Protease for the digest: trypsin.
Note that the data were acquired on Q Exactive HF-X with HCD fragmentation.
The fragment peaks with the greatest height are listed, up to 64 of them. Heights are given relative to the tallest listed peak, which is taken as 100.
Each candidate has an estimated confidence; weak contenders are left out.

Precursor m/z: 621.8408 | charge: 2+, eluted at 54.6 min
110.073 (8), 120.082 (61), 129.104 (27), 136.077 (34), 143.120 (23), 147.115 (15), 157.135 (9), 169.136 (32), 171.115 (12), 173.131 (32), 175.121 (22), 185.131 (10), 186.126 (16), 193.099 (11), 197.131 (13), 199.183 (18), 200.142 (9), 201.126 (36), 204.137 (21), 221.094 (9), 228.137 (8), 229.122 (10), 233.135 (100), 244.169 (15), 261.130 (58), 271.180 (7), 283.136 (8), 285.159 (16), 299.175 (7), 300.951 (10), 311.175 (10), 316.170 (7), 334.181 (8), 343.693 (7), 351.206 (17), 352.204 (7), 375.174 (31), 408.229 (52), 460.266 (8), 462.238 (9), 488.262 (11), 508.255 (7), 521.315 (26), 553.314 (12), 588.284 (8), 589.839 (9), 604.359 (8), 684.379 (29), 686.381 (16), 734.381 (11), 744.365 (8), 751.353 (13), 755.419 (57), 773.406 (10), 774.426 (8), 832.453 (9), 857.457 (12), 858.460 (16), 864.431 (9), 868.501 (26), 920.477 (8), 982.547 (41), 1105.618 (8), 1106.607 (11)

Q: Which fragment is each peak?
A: {"233.135": "a2", "120.082": "imm F", "261.130": "b2", "755.419": "y7", "408.229": "y4", "982.547": "y9", "136.077": "imm Y", "375.174": "b3", "684.379": "y6", "129.104": "y1-18", "868.501": "y8", "521.315": "y5", "143.120": "internal IG-28", "204.137": "y2", "351.206": "y3", "186.126": "y2-18", "147.115": "y1", "197.131": "b2-64", "171.115": "internal IG", "488.262": "b4", "311.175": "b3-64", "185.131": "internal IA", "200.142": "internal LN-28", "589.839": "precursor-64^2", "462.238": "internal NIAY", "157.135": "internal IA-28", "460.266": "a4", "228.137": "internal LN", "334.181": "y3-17", "299.175": "internal NIA"}

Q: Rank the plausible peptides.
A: M[Oxidation]LNIAYIGFGK [99%]

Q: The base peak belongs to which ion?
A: The signal at m/z 233.135 is annotated a2: the first 2 residues (ML), charge 1+, minus CO.

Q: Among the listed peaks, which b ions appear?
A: b2, b3 and b4.

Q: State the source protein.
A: Gfo/Idh/MocA family oxidoreductase (KIJ07_06595, A0ABS7V3W6, Leuconostoc gelidum), residues 1 to 11; it is shared, with other genes numbering 1.